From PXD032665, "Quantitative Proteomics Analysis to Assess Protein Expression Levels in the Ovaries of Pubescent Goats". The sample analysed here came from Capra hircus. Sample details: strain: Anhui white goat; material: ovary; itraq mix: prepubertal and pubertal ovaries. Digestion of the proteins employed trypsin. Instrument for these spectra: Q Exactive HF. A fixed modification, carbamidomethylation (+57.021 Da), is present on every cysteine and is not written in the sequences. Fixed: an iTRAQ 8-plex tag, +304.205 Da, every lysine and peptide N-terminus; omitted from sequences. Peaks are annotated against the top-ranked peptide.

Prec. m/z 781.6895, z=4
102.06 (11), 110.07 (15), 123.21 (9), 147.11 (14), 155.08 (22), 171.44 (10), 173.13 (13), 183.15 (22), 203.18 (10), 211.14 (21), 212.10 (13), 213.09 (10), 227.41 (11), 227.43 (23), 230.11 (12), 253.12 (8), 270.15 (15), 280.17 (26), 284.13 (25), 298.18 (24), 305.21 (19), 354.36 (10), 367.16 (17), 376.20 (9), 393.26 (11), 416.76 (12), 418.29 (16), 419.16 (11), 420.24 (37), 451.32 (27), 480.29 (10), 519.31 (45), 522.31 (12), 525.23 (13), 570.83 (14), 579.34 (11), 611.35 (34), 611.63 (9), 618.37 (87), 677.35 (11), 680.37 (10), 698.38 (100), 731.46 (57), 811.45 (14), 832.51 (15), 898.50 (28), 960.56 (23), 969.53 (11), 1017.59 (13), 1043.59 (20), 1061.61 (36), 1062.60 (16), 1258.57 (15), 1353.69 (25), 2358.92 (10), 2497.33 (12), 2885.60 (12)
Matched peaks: 451.32 is y1 +K; 611.35 is y2 +C; 698.38 is y3 +S; 811.45 is y4 +I; 898.50 is y5 +S; 969.53 is y6 +A; 1353.69 is y10; 677.35 is y10 2+; 420.24 is b1 +D; 519.31 is b2 +V; 618.37 is b3 +V; 731.46 is b4 +L; 832.51 is b5 +T; 960.56 is b6 +Q; 1061.61 is b7 +T; 680.37 is y3-H2O; 155.08 is internal PG; 183.15 is internal PL-CO; 211.14 is internal PL; 212.10 is internal TQ-H2O; 230.11 is internal TQ; 280.17 is internal PLS-H2O; 284.13 is internal PGE; 298.18 is internal PLS; 102.06 is immonium E; 305.21 is cleaved tag
Candidate sequences:
- DVVLTQTPLSLSVIPGETASISCK [confident]
PTMs: only the fixed ones
Explained intensity: 66%
Bond coverage: 14 of 23
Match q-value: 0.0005
Termini: one end was not made by the enzyme
Stretches of unproven order: P8-I14, P15-T18